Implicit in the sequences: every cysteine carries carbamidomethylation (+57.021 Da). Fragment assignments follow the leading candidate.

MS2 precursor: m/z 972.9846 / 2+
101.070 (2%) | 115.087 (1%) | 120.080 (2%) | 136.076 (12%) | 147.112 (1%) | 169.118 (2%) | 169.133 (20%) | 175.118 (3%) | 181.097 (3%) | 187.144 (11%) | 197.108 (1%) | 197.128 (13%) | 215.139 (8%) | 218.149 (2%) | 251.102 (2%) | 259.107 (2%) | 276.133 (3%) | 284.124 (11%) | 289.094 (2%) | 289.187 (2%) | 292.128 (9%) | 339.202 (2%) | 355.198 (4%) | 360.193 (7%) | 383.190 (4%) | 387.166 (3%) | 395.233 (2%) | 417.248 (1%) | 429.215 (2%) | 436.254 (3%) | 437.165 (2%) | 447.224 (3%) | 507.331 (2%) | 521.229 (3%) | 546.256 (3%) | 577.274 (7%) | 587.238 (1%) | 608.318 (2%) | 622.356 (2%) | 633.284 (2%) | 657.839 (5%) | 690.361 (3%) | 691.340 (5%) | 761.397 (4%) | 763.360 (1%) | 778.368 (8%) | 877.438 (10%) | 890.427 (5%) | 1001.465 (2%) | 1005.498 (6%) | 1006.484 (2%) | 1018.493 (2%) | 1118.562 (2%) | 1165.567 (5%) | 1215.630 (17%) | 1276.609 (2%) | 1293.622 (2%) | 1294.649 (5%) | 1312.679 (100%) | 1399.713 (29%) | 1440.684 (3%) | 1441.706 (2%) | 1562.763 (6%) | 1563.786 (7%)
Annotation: 175.118 -> y(1), 521.229 -> y(3), 691.340 -> y(5), 778.368 -> y(6), 877.438 -> y(7), 1005.498 -> y(8), 1118.562 -> y(9), 1215.630 -> y(10), 608.318 -> y(10)^2, 1312.679 -> y(11), 1399.713 -> y(12), 1562.763 -> y(13), 284.124 -> b(3), 383.190 -> b(4), 546.256 -> b(5), 633.284 -> b(6), 1294.649 -> b(13)-NH3, 355.198 -> a(4), 169.133 -> internal PV-CO, 197.128 -> internal PV, 251.102 -> internal YS, 339.202 -> internal PLQ, 360.193 -> internal PVY, 436.254 -> internal PPLQ, 447.224 -> internal PVYS, 622.356 -> internal PPLQVS, 101.070 -> immonium Q, 136.076 -> immonium Y
Assignment: ADPVYSPPLQVSGLCWR
Confidence: near certain, 99%
Modifications: only the fixed ones | Formula: C88H133N23O25S | Calculated monoisotopic mass: 1943.9564 Da | Precursor error: -0.9 ppm | Order not shown by the fragments: A1-P3, G13-L14, C15-W16
Probable co-eluting peptide: TLYQFQFQEALCQAAK, charge 2, m/z 973.48; its peaks: 147.112 -> y(1), 215.139 -> b(2), 218.149 -> y(2), 289.187 -> y(3), 417.248 -> y(4), 577.274 -> y(5), 690.361 -> y(6), 761.397 -> y(7), 1018.493 -> y(9), 1165.567 -> y(10), 1293.622 -> y(11), 1440.684 -> y(12)

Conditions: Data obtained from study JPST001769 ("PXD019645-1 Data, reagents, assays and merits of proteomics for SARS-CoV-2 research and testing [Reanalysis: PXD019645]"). Digested with trypsin. Acquisition was done on Orbitrap Fusion Lumos.